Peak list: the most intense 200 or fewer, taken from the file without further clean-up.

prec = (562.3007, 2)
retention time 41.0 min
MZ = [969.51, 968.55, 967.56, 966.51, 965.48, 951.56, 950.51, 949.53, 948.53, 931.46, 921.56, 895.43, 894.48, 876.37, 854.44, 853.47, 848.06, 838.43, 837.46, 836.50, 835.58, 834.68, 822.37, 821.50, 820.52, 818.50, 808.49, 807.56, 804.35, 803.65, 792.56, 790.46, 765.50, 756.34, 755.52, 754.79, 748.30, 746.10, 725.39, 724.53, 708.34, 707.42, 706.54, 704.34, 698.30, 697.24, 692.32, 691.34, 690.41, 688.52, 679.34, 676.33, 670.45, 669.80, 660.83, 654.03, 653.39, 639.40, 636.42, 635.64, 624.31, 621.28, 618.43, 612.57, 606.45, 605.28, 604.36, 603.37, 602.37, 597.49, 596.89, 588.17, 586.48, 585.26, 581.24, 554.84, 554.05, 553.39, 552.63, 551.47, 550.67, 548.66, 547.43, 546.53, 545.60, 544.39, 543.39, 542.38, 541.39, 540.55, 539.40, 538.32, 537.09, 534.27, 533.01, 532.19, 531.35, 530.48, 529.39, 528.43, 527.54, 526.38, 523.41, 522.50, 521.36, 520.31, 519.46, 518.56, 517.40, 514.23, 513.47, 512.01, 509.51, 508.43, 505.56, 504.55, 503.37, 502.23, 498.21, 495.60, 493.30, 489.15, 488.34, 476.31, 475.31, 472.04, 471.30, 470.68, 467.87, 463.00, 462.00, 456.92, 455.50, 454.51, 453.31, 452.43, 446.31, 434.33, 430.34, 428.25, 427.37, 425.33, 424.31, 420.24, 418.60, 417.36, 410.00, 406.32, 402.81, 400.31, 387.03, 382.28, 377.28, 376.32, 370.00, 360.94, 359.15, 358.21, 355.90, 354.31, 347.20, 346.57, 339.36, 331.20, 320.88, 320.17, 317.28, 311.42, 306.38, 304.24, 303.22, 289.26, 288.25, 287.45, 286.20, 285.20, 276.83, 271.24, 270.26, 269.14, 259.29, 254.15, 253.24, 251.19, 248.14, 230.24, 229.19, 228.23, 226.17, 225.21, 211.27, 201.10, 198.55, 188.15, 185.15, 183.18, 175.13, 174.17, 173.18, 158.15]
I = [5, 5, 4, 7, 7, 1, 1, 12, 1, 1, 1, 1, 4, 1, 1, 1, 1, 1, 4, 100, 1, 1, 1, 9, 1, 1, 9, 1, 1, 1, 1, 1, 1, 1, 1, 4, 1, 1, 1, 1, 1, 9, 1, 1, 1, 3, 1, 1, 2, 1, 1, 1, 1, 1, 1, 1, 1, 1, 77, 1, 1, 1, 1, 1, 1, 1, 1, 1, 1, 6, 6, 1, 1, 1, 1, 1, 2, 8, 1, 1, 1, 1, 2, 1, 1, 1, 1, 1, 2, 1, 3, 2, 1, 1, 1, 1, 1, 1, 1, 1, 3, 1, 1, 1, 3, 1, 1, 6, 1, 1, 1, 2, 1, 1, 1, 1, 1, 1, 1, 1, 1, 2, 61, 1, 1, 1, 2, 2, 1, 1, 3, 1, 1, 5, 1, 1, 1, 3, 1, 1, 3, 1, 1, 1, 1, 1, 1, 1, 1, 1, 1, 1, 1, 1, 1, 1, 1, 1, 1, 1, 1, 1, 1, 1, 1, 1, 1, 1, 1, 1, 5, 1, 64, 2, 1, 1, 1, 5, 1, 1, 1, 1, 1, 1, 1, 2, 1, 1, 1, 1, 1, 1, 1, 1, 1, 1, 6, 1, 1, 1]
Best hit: [+229.1629]-GFSDAEIR, 0.99
Modified residues: a TMT 6/10/11-plex tag on the N-terminus
Formula: C46[13C]4H79N12[15N]O16
Matched intensity: 67%
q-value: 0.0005
Protein: Chromodomain-helicase-DNA-binding protein 1 (CHD1, O14646)
Observed mass: 1122.587 Da
Order taken from the database: G1-F2
Fragment matches:
175.13 y1+
271.24 y2-NH3+
288.25 y2+
434.33 b2+
488.34 y4+
489.15 y4+ 13C
521.36 b3+
522.50 b3+ 13C
553.39 precursor-H2O++
636.42 b4+
690.41 y6+
691.34 y6+ 13C
707.42 b5+
708.34 b5+ 13C
808.49 a6+
836.50 b6+
949.53 b7+
950.51 b7+ 13C

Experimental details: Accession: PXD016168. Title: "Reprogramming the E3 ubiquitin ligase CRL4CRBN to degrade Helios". Material from Homo sapiens was analysed. Recorded for this sample: run type: fraction series; strain: Jurkat; material: cells; health: T-cell acute lymphoblastic leukemia cell line; time: 4 hours; tmt channels: vehicle (DMSO) x3, ALV1 1 µM, ALV2 1 µM; fraction: 24. The digest was prepared with trypsin. Tandem mass spectra were obtained on Orbitrap Fusion Lumos by means of CID fragmentation. Fragment m/z values are accurate only to about 0.5.